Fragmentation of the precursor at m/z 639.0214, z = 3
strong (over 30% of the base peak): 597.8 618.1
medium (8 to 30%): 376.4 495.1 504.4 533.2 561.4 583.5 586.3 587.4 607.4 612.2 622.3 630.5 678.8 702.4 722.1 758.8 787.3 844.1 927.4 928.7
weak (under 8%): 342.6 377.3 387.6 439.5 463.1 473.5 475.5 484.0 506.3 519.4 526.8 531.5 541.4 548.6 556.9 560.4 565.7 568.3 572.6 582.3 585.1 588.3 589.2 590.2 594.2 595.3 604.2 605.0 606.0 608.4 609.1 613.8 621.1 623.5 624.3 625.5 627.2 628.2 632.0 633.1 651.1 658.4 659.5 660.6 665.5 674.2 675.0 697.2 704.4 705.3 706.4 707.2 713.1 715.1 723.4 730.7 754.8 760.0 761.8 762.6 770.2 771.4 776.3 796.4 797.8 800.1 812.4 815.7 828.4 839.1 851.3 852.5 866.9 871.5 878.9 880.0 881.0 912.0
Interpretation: [+229.1629]-GVSIPLMHEAM[+15.9949]QK[+229.1629]
Confidence: very strong
PTMs: a TMT 6/10/11-plex tag on the N-terminus, oxidation on M11 and a TMT 6/10/11-plex tag on K13
Molecular formula: C78[13C]8H145N19[15N]2O23S2
Mass error: -2.6 ppm
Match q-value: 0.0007
From protein: GRB10-interacting GYF protein 2 (GIGYF2, Q6Y7W6)
Protein's organism: Homo sapiens
Neutral mass: 1914.042 Da
Stretches of unproven order: G1-I4, P5-M7, A10-M11
Ions assigned: {"597.8": "b9++", "722.1": "y10++ or y4", "533.2": "b8++", "927.4": "b7", "495.1": "y6++", "376.4": "y1", "586.3": "b4", "504.4": "y2", "377.3": "y1 isotope"}

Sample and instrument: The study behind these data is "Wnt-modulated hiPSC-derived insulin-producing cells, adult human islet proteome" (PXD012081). Species: Homo sapiens. Recorded for this sample: run type: fraction series; material: hiPSC-derived pancreatic endocrine cells and adult pancreatic islets (mixed in TMT pool); extract: basic pH reversed-phase peptide fraction. The peptides come from proteins digested with trypsin. Instrument: Orbitrap Fusion (fragmentation by CID). Fragment m/z values are accurate only to about 0.5.